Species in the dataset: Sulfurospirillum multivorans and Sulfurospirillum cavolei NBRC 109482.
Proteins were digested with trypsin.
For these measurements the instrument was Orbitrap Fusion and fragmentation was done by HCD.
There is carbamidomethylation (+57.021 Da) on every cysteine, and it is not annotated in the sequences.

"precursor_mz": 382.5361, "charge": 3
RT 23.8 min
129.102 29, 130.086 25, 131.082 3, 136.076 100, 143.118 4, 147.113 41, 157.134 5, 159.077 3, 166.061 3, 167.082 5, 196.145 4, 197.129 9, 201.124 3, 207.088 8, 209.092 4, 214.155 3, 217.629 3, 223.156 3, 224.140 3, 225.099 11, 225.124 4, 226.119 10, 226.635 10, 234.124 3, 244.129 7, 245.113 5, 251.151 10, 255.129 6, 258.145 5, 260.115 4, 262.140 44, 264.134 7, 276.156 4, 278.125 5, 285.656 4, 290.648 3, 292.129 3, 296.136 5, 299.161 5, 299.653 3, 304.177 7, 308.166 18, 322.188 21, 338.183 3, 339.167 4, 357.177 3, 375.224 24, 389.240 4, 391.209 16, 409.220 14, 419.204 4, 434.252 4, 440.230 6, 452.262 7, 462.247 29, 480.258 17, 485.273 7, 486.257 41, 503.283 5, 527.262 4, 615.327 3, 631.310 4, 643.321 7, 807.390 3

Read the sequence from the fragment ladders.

The precursor m/z of 382.5361 at charge 3+ translates to a neutral mass of 1144.586 Da.

Series: y; read from: C-terminus; start: water plus a proton (19.018):
y1 147.113: +128.095 = K
y2 262.140: +115.027 = D
y3 375.224: +113.084 = L/I
y4 503.283: +128.059 = Q
What remains between the final y ion and the whole peptide (MH+)? 642.31 = an unresolved gap

b-ion series, N-terminus onward, starting at 1.007 (a proton):
b ion 322.188: +321.181 = an unresolved gap
b ion 409.220: +87.032 = S
b ion 480.258: +71.038 = A
b ion 643.321: +163.063 = Y

Putting the steps together: (321.181 Da)SAYQLDK. This is not a full sequence. Any L could be I.

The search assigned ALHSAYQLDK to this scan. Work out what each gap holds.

ALH weighs 321.180, for the gap of 321.181.
Peptide mass: 1144.588 Da (calculated).

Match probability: 99%
Peak assignments:
129.102 y1-H2O
130.086 y1-NH3
131.082 SA-CO internal
136.076 imm Y
147.113 y1
157.134 a2
159.077 SA internal
207.088 HS-H2O internal
223.156 LH-CO internal
225.099 HS internal
244.129 y2-H2O
245.113 y2-NH3
251.151 LH internal
262.140 y2
264.134 YQ-CO internal
278.125 HSA-H2O internal
292.129 YQ internal
296.136 HSA internal
304.177 b3-H2O
322.188 b3
338.183 LHS internal
357.177 QLD internal
375.224 y3
391.209 b4-H2O
409.220 b4
452.262 a5
462.247 b5-H2O
480.258 b5
485.273 y4-H2O
486.257 y4-NH3
503.283 y4
615.327 a6
643.321 b6
807.390 y7-NH3